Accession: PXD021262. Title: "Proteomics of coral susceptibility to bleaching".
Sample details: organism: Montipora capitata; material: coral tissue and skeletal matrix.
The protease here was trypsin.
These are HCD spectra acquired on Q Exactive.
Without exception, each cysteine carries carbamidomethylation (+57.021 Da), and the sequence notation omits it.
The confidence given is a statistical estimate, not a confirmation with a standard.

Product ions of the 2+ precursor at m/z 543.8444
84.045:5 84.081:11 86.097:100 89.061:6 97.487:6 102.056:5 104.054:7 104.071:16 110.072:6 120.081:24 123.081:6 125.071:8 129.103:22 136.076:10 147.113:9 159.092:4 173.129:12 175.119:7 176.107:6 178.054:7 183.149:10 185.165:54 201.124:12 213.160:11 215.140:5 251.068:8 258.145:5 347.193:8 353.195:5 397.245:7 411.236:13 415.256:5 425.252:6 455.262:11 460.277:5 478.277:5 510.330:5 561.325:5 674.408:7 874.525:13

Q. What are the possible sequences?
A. VISILTLAEK
Match confidence: 0.99

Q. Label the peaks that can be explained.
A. immonium E-H2O at 84.045, immonium K-NH3 at 84.081, immonium L/I at 86.097, immonium E at 102.056, y(1)-H2O+ at 129.103, y(1)+ at 147.113, IS-CO internal at 173.129, a(2)+ at 185.165, IS internal at 201.124, b(2)+ at 213.160, LT internal at 215.140, y(2)-H2O+ at 258.145, y(3)+ at 347.193, SILT internal at 415.256, y(4)+ at 460.277, y(5)+ at 561.325, y(6)+ at 674.408, y(8)+ at 874.525

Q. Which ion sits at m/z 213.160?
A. The peak at m/z 213.160 comes from b(2)+, that is, the first 2 residues (VI), charge 1+.

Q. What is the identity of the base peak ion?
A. The peak at m/z 86.097 is immonium L/I: the immonium ion of leucine or isoleucine.

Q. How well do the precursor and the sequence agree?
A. The theoretical m/z is 543.8421, which gives an error of +4.3 ppm.